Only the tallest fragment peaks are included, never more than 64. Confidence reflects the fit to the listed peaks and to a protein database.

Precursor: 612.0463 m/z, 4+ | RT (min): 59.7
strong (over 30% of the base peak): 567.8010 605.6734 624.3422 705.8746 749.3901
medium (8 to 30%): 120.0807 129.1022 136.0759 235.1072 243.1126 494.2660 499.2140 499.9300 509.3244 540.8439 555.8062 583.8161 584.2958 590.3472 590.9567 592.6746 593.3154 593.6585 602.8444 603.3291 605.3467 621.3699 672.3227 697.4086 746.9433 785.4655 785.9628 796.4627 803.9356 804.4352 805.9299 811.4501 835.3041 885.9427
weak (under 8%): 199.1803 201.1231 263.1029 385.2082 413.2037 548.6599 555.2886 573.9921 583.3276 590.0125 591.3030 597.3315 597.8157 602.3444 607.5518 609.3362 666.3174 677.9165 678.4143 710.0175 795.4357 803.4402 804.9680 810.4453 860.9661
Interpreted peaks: 494.2660 = y7++; 567.8010 = y8++; 624.3422 = y9++; 705.8746 = y10++; 749.3901 = y11++; 499.9300 = y11+++; 805.9299 = y12++; 885.9427 = y13++; 672.3227 = y15+++; 710.0175 = y16+++; 835.3041 = b7; 413.2037 = b4-H2O; 201.1231 = int LS; 120.0807 = Imm-F; 136.0759 = Imm-Y
Hits:
  ESTLDEC[Carbamidomethyl]LSYLFGWIHYRR 0.99
Modifications: carbamidomethylation on C7
Elemental formula: C111H161N29O32S
Theoretical neutral mass: 2444.1583 Da
Observed mass: 2444.156 Da

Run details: Conditions of this sample: run type: standard. Fragmentation mode: HCD. The peptides are synthetic standards.